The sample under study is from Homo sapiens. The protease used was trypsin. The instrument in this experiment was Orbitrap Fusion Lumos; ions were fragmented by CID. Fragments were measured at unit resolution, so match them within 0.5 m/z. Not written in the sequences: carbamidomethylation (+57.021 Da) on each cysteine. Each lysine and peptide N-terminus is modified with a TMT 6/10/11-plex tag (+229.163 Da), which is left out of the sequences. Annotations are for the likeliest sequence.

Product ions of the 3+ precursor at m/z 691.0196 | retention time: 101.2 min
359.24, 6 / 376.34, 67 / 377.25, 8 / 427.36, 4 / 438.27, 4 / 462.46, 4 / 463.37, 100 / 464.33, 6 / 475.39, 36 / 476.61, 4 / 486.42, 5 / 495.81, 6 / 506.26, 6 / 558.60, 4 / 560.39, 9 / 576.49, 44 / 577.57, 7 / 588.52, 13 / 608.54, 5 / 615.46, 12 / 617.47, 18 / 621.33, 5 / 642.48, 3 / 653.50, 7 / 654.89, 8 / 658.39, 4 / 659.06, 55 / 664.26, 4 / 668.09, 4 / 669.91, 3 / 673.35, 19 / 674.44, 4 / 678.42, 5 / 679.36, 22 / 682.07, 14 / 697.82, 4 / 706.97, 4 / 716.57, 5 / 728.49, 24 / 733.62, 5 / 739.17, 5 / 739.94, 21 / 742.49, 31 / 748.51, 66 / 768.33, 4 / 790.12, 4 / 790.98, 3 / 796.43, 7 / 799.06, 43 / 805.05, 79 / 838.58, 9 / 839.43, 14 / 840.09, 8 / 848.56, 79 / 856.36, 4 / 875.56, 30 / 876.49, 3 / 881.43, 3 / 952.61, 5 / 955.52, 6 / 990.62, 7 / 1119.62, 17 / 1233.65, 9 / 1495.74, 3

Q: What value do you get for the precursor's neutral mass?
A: It is 2070.037 Da, since (m/z − 1.00728) × 3 gives that value.

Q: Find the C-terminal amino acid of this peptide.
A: It is lysine (K).

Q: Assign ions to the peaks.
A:
376.34	y1 +K
463.37	y2 +S
576.49	y3 +L
838.58	y5 +FD
952.61	y6 +N
486.42	b2 +QQ
615.46	b3 +E
728.49	b4 +L
875.56	b5 +M[Oxidation]
990.62	b6 +D
495.81	b6(2+)
1119.62	b7 +E
560.39	b7(2+)
1233.65	b8 +N
617.47	b8(2+)
1495.74	b10 +FD
748.51	b10(2+)
805.05	b11(2+) +L
848.56	b12(2+) +S
359.24	y1-NH3
608.54	b8-H2O(2+)
682.07	b9-H2O(2+)
839.43	b12-H2O(2+)
377.25	y1 M+1
464.33	y2 M+1
577.57	y3 M+1
876.49	b5 M+1

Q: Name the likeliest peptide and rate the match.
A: QQELM[Oxidation]DENFDLSK
Chance of being right: 99%

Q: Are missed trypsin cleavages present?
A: Missed sites: 0.

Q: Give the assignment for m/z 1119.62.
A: The peak at m/z 1119.62 comes from b7, that is, the first 7 residues (QQELMDE), charge 1+.